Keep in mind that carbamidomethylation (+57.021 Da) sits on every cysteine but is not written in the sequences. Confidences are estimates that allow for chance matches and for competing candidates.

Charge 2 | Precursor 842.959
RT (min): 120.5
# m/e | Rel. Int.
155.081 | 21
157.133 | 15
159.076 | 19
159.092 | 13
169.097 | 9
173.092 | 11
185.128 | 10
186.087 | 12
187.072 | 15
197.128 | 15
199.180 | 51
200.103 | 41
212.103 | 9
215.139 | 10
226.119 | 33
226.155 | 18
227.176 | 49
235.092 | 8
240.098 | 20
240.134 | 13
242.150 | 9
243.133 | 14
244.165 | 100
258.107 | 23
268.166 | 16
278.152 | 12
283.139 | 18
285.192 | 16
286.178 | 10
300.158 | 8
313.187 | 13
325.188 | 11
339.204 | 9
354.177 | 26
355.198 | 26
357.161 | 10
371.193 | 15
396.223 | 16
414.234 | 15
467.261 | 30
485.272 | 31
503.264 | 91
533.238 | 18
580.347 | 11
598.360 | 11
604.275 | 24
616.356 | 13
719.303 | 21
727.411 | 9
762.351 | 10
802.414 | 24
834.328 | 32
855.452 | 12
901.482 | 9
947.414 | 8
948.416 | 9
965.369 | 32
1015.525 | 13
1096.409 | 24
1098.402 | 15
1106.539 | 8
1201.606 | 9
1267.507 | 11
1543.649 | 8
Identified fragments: y2 at 278.152, y4 at 503.264, y7 at 802.414, y8 at 901.482, y9 at 1015.525, y10 at 1201.606, b2 at 227.176, a2 at 199.180, int GEI at 300.158, int IPQ at 339.204, int PQM at 357.161, immonium W at 159.092
Possible sequences:
#1 LIVSAWNVGEIPQMK	0.99
Modified residues: none
Formula: C77H125N19O21S
Bond coverage: 7 of 14
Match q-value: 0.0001
From protein: Thymidylate synthase (thyA, Q1LK81)
Position in protein: 128-142
Protein's organism: Cupriavidus metallidurans
Measured neutral mass: 1683.903 Da
Residues whose order the peaks leave open: V3-A5, G9-I11, P12-Q13, M14-K15
Another precursor seems to contribute: AGALTAIEQINAAGGANGNKFEAVMMDDACEPK/4 at m/z 841.89, with b3 at 200.103, y2 at 244.165, b4 at 313.187, b5 at 414.234, b6 at 485.272, y4 at 533.238, b7 at 598.360, y5 at 604.275, y6 at 719.303, y7 at 834.328, b9 at 855.452, y8 at 965.369, y9 at 1096.409

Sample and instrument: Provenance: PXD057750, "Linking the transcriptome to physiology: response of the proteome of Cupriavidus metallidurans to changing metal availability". The sample derives from Cupriavidus metallidurans CH34. Experimental condition: medium: Tris-buffered mineral salt medium with sodium gluconate. The protein sample was treated with trypsin for digestion. Acquired on Orbitrap Exploris 480 with HCD.